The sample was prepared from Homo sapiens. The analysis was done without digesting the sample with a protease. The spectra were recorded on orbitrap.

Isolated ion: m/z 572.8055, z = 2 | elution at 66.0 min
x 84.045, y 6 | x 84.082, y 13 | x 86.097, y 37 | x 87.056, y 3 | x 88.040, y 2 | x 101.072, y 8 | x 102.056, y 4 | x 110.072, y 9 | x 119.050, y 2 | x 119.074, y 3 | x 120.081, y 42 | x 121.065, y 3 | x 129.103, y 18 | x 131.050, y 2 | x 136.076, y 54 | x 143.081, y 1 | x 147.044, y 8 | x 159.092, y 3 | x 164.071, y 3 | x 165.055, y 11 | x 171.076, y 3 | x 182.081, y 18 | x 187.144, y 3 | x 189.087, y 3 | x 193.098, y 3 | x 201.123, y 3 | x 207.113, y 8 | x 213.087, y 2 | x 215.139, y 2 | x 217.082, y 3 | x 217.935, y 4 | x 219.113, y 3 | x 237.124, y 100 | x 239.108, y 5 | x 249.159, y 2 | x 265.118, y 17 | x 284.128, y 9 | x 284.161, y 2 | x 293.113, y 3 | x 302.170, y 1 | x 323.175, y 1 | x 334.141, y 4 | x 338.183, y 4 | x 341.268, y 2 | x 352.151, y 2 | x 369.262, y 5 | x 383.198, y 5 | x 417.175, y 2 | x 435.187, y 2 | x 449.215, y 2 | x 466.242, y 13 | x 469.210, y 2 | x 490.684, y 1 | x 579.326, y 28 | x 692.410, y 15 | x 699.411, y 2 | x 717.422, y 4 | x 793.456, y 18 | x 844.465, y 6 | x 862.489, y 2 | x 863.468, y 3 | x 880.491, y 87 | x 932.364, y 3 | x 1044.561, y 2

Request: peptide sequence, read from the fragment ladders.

Precursor m/z 572.8055, charge 2+, neutral mass 1143.596 Da.

Beginning at water plus a proton (19.018), read the y ions from the C-terminus:
y1 182.081: +163.063 = Y
y2 338.183: +156.102 = R
y3 466.242: +128.059 = Q
y4 579.326: +113.084 = L/I
y5 692.410: +113.084 = L/I
y6 793.456: +101.046 = T
y7 880.491: +87.035 = S
From the last y ion to the whole peptide (MH+): 264.11 = a gap (could be T + Y, in either order)

Reading the b ions from the N-terminus, with a proton (1.007) as the start:
b2 265.118: +264.111 = a gap (could be T + Y, in either order)
b3 352.151: +87.033 = S

What the steps support is <gap 264.111>STLLQRY; they leave the rest open. Mass does not tell L from I, so L stands for either.

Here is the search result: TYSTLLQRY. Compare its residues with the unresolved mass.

264.111 = TY (calculated 264.111)
Its calculated mass is 1143.592 Da, and the precursor gives 1143.596.

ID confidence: 99%
Assignments: 84.045 is immonium Q-NH3 | 86.097 is immonium L/I | 101.072 is immonium Q | 136.076 is immonium Y | 164.071 is y1-H2O | 171.076 is internal-ST-H2O | 182.081 is y1 | 187.144 is internal-TL-CO | 189.087 is internal-ST | 215.139 is internal-TL | 237.124 is a2 | 265.118 is b2 | 284.161 is internal-STL-H2O | 302.170 is internal-STL | 334.141 is b3-H2O | 338.183 is y2 | 352.151 is b3 | 435.187 is b4-H2O | 449.215 is y3-NH3 | 466.242 is y3 | 579.326 is y4 | 692.410 is y5 | 793.456 is y6 | 863.468 is y7-NH3 | 880.491 is y7